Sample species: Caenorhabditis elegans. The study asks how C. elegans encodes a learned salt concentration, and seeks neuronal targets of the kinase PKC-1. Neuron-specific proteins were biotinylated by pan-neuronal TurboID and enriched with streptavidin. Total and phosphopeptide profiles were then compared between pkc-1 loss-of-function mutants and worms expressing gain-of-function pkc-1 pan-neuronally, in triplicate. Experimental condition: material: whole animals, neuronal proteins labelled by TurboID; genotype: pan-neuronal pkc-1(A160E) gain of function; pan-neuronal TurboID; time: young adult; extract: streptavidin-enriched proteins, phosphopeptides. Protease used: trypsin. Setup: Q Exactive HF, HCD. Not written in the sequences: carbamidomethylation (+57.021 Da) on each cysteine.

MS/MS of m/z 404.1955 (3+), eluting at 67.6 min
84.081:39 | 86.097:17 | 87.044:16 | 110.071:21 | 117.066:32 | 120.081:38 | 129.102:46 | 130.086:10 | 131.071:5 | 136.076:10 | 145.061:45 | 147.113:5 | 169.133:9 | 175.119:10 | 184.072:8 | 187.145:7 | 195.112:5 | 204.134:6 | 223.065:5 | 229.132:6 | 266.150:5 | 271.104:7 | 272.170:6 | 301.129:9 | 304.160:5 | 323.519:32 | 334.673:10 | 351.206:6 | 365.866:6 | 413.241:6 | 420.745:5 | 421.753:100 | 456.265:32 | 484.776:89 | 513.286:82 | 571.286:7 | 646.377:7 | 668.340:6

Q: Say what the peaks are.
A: y1 +R (175.119), y2 +P (272.170), y5 +FAR (646.377), y7++ +PV (421.753), b2 +SG (145.061), y7-NH3++ (413.241), y8-H3PO4++ (456.265), y9-H3PO4++ (484.776), y10-H3PO4++ (513.286), b3-H2O (184.072), b4-H3PO4 (271.104), a2 (117.066), imm(F) (120.081)

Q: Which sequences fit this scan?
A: SGGS[Phospho]PVFARPR
Chance of being right: 0.99

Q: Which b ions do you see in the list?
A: b2.

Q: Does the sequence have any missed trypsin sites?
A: Missed sites: 0.

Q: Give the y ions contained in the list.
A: y1, y2, y5 and y7.